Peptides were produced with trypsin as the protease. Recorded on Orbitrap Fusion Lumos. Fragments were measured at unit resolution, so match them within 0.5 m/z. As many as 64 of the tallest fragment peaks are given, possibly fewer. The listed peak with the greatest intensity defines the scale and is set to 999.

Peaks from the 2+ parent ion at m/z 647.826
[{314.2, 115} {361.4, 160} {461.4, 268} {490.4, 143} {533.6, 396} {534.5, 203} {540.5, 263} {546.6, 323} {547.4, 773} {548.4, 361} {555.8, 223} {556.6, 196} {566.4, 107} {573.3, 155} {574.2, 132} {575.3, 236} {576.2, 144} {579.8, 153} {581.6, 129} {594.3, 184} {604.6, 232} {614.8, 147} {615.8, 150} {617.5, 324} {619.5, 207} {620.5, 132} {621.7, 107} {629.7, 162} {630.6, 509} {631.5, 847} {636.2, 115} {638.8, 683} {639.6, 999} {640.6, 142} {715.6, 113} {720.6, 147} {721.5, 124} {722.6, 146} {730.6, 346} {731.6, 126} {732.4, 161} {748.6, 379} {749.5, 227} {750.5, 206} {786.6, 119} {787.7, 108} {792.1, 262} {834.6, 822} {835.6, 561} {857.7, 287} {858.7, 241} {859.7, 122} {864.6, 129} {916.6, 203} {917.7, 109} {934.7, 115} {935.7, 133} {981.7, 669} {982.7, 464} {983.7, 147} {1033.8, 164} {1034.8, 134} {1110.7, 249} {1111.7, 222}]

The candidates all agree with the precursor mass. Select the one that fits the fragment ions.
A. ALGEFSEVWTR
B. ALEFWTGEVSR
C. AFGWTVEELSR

Answer: B
Matched b and y ions by option: 2 for A, 12 for B and 2 for C.

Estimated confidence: near certain
Peak labels: y7 834.6 | y5 547.4 | precursor-18^2 638.8 | y8 981.7 | y7 isotope 835.6 | y8 isotope 982.7 | b6 748.6 | y5 isotope 548.4 | b4 461.4 | y9 1110.7 | b6 isotope 749.5 | y9 isotope 1111.7 | a5 619.5 | b8-18 916.6 | b9 1033.8 | y3 361.4 | a6 720.6 | y4 490.4 | b9 isotope 1034.8 | b3 314.2 | b8 934.7 | b8-18 isotope 917.7